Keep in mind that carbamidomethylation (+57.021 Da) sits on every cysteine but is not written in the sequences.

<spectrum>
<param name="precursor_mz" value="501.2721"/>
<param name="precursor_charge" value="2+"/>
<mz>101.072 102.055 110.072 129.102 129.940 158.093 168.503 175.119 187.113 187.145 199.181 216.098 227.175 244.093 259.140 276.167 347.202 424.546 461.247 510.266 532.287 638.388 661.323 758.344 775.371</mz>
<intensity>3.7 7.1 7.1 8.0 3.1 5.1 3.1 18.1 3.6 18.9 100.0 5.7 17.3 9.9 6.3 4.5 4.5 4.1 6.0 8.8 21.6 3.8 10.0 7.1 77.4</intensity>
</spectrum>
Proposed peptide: LINEANATR (confidence 99%)
Modifications: none | Elemental formula: C41H72N14O15 | Calculated monoisotopic mass: 1000.5302 Da | Mass error: -0.5 ppm
What each peak is:
102.055: immonium E
158.093: y1-NH3
175.119: y1
199.181: a2
216.098: int. NE-CO
227.175: b2
244.093: int. NE
259.140: y2-NH3
276.167: y2
347.202: y3
461.247: y4
532.287: y5
661.323: y6
758.344: y7-NH3
775.371: y7

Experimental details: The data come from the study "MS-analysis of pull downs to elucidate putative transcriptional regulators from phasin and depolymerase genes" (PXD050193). The sample analysed here came from Cupriavidus necator H16. Sample conditions: strain: Re2058/pCB113 (derived from H16); material: promoter pull-down eluate from crude protein extract; medium: mineral salts medium with canola oil and urea; treatment: promoter DNA pull-down. Peptides were produced with trypsin as the protease. The measurements were made on Q Exactive HF. Fragments with a clear isotope pattern were recalculated as singly charged ions.